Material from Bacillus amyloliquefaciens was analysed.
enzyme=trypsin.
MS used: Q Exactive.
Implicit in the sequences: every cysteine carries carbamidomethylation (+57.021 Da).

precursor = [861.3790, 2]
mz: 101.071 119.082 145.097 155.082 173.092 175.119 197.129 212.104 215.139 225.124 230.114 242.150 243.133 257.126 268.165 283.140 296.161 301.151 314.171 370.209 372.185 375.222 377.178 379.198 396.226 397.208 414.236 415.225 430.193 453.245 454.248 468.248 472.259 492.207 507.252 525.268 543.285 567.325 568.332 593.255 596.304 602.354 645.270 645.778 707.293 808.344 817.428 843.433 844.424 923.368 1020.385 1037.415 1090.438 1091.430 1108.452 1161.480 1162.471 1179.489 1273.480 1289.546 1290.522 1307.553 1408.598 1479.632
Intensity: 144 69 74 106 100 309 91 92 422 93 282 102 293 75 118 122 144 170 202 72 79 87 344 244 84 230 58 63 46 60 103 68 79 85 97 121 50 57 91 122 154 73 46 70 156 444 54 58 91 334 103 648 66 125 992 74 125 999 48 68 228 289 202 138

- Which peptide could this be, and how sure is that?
  #1 ELATQAANDTNTDSDR	near certain, 99%

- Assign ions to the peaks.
  1179.489 [y11], 1108.452 [y10], 1037.415 [y9], 808.344 [y7], 215.139 [a2], 377.178 [y3], 923.368 [y8], 175.119 [y1], 243.133 [b2], 1307.553 [y12], 230.114 [int. TQ], 397.208 [b4-H2O], 1290.522 [y12-NH3], 314.171 [b3], 1408.598 [y13], 301.151 [int. ATQ], 707.293 [y6], 596.304 [b6-H2O], 101.071 [immonium Q], 296.161 [b3-H2O], 1479.632 [y14], 1091.430 [y10-NH3], 1162.471 [y11-NH3], 593.255 [y5], 283.140 [int. ATQ-H2O], 525.268 [b5-H2O], 155.082 [int. AT-H2O], 1020.385 [y9-NH3], 173.092 [int. AT], 225.124 [b2-H2O], 212.104 [int. TQ-H2O], 492.207 [y4], 257.126 [int. AAN], 145.097 [int. AT-CO], 1161.480 [y11-H2O], 1289.546 [y12-H2O], 1090.438 [y10-H2O], 415.225 [b4], 414.236 [int. LATQ], 543.285 [b5], 645.270 [y12-H2O²⁺]

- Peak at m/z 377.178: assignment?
  Identity of m/z 377.178: y3 - the last 3 residues (SDR), charge 1+.

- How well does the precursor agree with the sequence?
  We calculate m/z 861.3823, so the error is -3.8 ppm.

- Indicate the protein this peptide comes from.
  Flagellin (A0A4Y5N1H5), residues 92 to 107; the same sequence is also encoded elsewhere (other genes: 3).

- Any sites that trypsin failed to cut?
  It has none.